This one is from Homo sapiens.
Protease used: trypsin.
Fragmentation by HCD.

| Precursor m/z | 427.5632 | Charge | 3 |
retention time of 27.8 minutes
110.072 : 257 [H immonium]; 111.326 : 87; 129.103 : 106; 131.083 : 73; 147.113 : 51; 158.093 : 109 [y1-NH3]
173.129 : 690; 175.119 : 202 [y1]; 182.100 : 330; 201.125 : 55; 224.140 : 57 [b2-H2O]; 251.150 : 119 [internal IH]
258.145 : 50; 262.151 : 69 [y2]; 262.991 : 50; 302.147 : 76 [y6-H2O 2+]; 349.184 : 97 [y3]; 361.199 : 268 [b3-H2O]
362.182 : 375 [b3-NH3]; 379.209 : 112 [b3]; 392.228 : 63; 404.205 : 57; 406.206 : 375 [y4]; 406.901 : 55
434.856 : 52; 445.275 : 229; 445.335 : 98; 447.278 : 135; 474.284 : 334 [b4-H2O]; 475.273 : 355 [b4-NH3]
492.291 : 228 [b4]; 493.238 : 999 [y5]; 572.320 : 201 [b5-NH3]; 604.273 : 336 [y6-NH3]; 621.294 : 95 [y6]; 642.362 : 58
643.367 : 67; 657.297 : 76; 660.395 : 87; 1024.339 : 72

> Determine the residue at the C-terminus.
Arginine (R).

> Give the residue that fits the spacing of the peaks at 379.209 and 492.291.
The spacing comes out at 113.082. That corresponds to leucine or isoleucine (L/I), residue mass 113.084.

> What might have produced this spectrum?
QIHLPAQSGSSR (0.99)

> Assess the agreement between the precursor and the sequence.
The expected m/z is 427.5617, making the error +3.5 ppm.

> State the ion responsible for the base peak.
m/z 493.238 is assigned as y5, that is, the last 5 residues (SGSSR), charge 1+.

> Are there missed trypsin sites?
Zero missed sites.